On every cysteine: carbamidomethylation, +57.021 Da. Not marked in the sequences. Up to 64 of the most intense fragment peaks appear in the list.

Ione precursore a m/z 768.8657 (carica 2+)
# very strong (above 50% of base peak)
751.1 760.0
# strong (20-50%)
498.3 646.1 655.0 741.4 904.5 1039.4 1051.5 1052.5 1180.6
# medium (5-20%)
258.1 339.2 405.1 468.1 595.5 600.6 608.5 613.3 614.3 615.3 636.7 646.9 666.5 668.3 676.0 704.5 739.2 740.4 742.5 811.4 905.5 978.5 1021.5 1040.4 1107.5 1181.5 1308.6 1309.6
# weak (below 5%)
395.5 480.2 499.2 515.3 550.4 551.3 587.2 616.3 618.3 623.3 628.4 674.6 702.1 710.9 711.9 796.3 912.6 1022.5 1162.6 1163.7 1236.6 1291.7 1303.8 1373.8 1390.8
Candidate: EVQEFYKDTYSK, firm, 99%
Mods: none
Chemical formula: C70H101N15O24
Mass error: +1.6 ppm
Matched intensity: 66%
Protein match: Tetraspanin (CD9, A0A8C0TCZ9)
Protein's organism: Canis lupus
Precursor neutral mass: 1535.717 Da
Order taken from the database: T9-K12
Explained peaks: [(498.3, "y4"), (613.3, "y5"), (741.4, "y6"), (904.5, "y7"), (1051.5, "y8"), (1180.6, "y9"), (1308.6, "y10"), (655.0, "y10^2"), (704.5, "y11^2"), (796.3, "b6"), (1039.4, "b8"), (480.2, "y4-H2O"), (1162.6, "y9-H2O"), (1291.7, "y10-NH3"), (646.1, "y10-H2O^2"), (339.2, "b3-H2O"), (468.1, "b4-H2O"), (615.3, "b5-H2O"), (1021.5, "b8-H2O"), (760.0, "prec-H2O^2"), (499.2, "y4+i"), (614.3, "y5+i"), (742.5, "y6+i"), (905.5, "y7+i"), (1040.4, "b8+i"), (1163.7, "y9-H2O+i"), (1181.5, "y9+i"), (1309.6, "y10+i")]

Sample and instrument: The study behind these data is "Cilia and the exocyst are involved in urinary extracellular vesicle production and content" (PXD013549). Sample from Canis lupus familiaris. Sample conditions: strain: MDCK; material: extracellular vesicles from conditioned medium; medium: MEM with 5% exosome-depleted FBS; extract: ultracentrifugation pellet, tryptic digest. Protease: trypsin. Tandem mass spectra were obtained on LTQ Orbitrap Elite. Fragment m/z values are accurate only to about 0.5.